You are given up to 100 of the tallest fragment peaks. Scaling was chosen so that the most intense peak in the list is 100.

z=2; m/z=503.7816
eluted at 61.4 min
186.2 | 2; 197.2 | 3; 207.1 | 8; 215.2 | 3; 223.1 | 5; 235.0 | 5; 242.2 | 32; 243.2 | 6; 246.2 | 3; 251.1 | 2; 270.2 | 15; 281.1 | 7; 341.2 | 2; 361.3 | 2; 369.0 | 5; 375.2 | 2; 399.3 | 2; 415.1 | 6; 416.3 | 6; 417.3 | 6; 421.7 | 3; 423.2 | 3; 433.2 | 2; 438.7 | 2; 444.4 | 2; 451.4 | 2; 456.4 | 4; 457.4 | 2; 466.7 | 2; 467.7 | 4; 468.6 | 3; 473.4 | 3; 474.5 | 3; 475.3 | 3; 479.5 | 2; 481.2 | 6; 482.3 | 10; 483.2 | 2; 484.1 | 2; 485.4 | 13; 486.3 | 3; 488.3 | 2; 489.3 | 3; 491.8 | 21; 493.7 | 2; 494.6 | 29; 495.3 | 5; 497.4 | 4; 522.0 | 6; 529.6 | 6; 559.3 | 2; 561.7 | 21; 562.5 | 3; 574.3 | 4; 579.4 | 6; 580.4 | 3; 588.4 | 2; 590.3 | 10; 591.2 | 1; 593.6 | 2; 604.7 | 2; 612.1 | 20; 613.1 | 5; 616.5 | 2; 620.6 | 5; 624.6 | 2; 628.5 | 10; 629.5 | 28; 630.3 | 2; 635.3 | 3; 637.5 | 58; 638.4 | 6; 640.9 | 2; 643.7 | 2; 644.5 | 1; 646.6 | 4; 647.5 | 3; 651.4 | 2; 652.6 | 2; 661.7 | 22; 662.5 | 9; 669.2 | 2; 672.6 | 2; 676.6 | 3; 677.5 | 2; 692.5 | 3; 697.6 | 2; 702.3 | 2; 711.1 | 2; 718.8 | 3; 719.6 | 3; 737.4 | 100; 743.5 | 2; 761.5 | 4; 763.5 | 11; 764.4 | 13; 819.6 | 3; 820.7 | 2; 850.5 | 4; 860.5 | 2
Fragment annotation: y(2) +VK = 246.2 | y(4) +QD = 489.3 | y(5) +T = 590.3 | y(6) +F = 737.4 | y(7) +I = 850.5 | b(2) +(+57.02)-VI = 270.2 | b(3) +F = 417.3 | b(6) +TQD = 761.5 | b(5)-H2O = 628.5 | a(2) = 242.2 | precursor-H2O++ = 494.6 | y(5) iso1 = 591.2
Potential peptides:
1) (+57.02)-VIFTQDVK (high, 85%)
Mods: carbamidomethylation on the N-terminus | Elemental formula: C46H75N11O14 | Theoretical neutral mass: 1005.5495 Da | Matched intensity: 32% | Bond coverage: 5 of 7 | Source protein: Large ribosomal subunit protein bL9 (rplI, A6QD54) | Residues: 3-10 | Organism: Staphylococcus aureus | Precursor neutral mass: 1005.549 Da | Residues whose order the peaks leave open: Q5-D6, V7-K8

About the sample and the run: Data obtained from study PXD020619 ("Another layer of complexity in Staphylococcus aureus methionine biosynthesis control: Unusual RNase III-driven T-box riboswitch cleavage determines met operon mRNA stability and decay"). Sampled organism(s): Staphylococcus aureus subsp. aureus str. Newman. Sample details: strain: Newman; material: cells; medium: chemically defined medium without methionine; treatment: methionine addition after methionine deprivation; dose: 10 mM methionine; time: 60 min after methionine addition; method: Orbitrap Elite, label-free. The protease here was trypsin. Fragmented using CID. MS2 resolution: low (0.5 m/z tolerance).